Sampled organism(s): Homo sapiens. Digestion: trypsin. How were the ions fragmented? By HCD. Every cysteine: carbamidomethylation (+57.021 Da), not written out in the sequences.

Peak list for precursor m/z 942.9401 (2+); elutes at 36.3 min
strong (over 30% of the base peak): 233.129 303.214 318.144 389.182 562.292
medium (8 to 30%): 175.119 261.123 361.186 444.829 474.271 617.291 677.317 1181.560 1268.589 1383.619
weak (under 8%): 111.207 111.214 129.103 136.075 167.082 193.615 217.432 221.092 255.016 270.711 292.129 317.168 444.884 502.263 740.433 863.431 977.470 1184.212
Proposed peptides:
1) PYGALDSGFNSVDSGDKR | 99%
Modifications: none | Bonds covered: 12 of 17 | Stretches of unproven order: P1-Y2, G8-F9, S11-V12, S14-D16
Peaks accounted for: 303.214 -> y2; 562.292 -> y5; 318.144 -> b3; 389.182 -> b4; 233.129 -> a2; 175.119 -> y1; 1268.589 -> y12; 1383.619 -> y13; 617.291 -> b6; 474.271 -> a5; 361.186 -> a4; 677.317 -> y6; 261.123 -> b2; 1181.560 -> y11; 977.470 -> y9; 502.263 -> b5; 863.431 -> y8; 221.092 -> int. YG; 136.075 -> imm. Y; 292.129 -> int. YGA